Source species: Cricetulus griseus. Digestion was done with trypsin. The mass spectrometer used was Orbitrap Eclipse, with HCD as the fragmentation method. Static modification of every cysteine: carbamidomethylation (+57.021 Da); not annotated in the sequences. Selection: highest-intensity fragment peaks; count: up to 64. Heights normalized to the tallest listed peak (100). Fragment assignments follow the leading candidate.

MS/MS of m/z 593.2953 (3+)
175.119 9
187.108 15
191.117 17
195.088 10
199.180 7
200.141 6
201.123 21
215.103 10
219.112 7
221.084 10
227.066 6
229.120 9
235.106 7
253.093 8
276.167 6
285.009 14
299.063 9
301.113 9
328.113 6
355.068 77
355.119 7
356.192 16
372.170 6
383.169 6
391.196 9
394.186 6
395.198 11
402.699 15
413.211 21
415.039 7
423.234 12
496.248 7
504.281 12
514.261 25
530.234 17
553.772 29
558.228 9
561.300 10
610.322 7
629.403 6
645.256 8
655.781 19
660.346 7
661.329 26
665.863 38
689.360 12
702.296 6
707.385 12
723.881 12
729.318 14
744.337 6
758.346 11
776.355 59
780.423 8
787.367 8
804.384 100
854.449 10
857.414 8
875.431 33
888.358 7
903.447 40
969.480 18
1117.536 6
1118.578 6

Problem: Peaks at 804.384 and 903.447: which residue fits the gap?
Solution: A difference of 99.063 is observed; it matches valine (V), residue mass 99.068.

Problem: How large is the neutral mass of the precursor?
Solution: A neutral mass of 1776.864 Da follows from (m/z − 1.00728) × 3.

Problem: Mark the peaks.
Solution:
mz,ion
187.108,internal-DV-28
195.088,internal-GH
201.123,y2-18
215.103,internal-DV
229.120,internal-DL
276.167,b2
301.113,internal-GQD
356.192,y3
383.169,internal-TGHS
391.196,b3
394.186,b7-17(2+)
395.198,y4-18
402.699,b7(2+)
413.211,y4
496.248,y5-18
504.281,b4
514.261,y5
561.300,b5
661.329,y6
689.360,b6
758.346,y7-18
776.355,y7
787.367,b7-17
804.384,b7
857.414,y8-18
875.431,y8
903.447,b8
1117.536,b10

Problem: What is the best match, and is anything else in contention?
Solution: KFDLGQDVVDFTGHSL
Probability: 99%

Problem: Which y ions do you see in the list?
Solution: y3, y4, y5, y6, y7 and y8.